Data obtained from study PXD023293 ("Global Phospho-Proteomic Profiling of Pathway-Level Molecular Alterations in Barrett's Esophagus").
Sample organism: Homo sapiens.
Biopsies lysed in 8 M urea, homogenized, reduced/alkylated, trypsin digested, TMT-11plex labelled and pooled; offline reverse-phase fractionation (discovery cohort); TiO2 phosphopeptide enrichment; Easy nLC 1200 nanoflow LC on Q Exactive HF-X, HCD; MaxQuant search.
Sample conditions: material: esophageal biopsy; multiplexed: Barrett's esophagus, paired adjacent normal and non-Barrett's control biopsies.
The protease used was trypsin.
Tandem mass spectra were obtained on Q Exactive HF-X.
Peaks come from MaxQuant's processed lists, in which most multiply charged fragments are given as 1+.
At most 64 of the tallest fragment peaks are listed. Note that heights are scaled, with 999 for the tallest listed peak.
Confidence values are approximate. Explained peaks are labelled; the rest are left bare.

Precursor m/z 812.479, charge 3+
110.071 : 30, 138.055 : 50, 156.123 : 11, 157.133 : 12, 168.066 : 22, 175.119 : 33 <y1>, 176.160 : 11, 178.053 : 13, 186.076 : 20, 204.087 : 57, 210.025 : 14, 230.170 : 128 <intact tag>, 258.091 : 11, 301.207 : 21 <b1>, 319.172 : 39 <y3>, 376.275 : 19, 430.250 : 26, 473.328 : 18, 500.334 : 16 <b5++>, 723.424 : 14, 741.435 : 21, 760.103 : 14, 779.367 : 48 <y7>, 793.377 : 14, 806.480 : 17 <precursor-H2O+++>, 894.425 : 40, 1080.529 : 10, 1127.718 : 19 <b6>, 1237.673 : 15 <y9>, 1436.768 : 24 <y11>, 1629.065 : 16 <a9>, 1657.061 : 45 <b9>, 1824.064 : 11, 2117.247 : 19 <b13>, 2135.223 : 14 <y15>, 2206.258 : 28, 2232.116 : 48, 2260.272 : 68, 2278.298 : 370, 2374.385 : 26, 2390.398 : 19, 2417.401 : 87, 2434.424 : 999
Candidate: [+229.1629]-AIK[+229.1629]VEQATK[+229.1629]PSFESGR
Estimated confidence: 0.90
PTMs: a TMT 6/10/11-plex tag on the N-terminus, a TMT 6/10/11-plex tag on K3 and a TMT 6/10/11-plex tag on K9; Share of listed intensity explained: 18%; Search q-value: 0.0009; From protein: RNA-binding motif protein, X chromosome (RBMX, P38159); Protein positions: 78-93; Taxon: Homo sapiens; Stretches of unproven order: I2-E5, T8-K9, P10-E13, S14-G15